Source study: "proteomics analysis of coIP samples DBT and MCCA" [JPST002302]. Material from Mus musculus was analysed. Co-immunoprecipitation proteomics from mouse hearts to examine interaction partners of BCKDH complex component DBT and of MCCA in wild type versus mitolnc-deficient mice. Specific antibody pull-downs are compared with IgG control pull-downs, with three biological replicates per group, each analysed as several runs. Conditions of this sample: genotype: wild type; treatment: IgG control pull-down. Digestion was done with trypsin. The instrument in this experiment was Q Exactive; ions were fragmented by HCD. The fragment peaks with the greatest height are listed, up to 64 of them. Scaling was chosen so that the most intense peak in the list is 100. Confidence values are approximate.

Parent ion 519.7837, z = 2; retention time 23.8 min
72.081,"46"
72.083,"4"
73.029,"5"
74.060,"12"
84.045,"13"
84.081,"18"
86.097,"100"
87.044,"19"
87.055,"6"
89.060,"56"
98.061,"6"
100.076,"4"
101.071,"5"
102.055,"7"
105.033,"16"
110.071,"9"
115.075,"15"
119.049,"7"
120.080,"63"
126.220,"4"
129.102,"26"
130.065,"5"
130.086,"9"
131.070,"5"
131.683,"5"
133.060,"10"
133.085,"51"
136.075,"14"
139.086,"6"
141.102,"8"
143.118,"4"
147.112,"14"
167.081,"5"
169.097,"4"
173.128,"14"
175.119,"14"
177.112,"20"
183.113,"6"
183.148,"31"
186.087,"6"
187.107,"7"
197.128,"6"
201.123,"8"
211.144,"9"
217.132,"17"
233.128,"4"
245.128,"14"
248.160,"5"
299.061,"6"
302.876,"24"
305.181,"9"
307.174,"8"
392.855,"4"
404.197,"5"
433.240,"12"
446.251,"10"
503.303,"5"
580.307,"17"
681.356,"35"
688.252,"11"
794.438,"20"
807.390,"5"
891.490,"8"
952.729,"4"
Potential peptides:
1. FPLTFGAGTK	near certain
Modified residues: none; Formula: C50H75N11O13; Explained intensity: 43%; Backbone bonds with an ion: 8 of 9; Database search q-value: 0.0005
Peak identities: 74.06 = Imm-T; 84.08 = Imm-K-NH3; 86.10 = Imm-L/I; 120.08 = Imm-F; 129.10 = y1-H2O; 130.09 = y1-NH3; 147.11 = y1; 186.09 = GAG internal; 217.13 = a2; 245.13 = b2; 248.16 = y2; 305.18 = y3; 433.24 = y5; 446.25 = y9++; 580.31 = y6; 681.36 = y7; 794.44 = y8; 891.49 = y9